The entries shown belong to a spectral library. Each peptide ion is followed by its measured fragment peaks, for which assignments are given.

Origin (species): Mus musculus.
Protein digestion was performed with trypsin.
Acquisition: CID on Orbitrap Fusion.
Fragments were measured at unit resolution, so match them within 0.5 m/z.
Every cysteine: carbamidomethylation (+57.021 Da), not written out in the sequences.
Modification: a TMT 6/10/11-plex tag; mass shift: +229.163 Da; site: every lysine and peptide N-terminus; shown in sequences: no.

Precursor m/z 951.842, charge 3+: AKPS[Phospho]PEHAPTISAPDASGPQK
594.3, 5%
601.5, 7% [y3]
630.1, 16% [b8-H3PO4^2]
679.6, 7%
745.6, 5% [y5]
785.6, 6% [b11-H3PO4^2]
814.3, 5%
816.5, 10% [y6]
817.9, 9%
824.7, 9% [b4-H3PO4]
825.7, 11% [b11-H2O^2]
853.6, 7% [y15^2]
856.4, 11%
863.3, 8%
865.1, 7%
902.9, 12%
903.5, 25%
904.3, 11%
905.3, 6%
913.2, 10% [b14-H3PO4^2]
913.9, 6%
919.4, 100% [p-H3PO4^3]
920.3, 10%
920.9, 5%
921.7, 8% [b5-H3PO4]
923.4, 9%
967.1, 6%
1020.5, 6%
1028.5, 12% [y8]
1029.3, 9% [y8 isotope]
1099.3, 10%
1176.6, 5%
1184.5, 5%
1186.8, 5% [y10]
1187.6, 12% [b7-H3PO4]
1314.0, 5%
1315.2, 5%
1497.8, 9% [y13]
1499.0, 7% [y13 isotope]
1568.7, 5% [y14]
ID confidence: 99%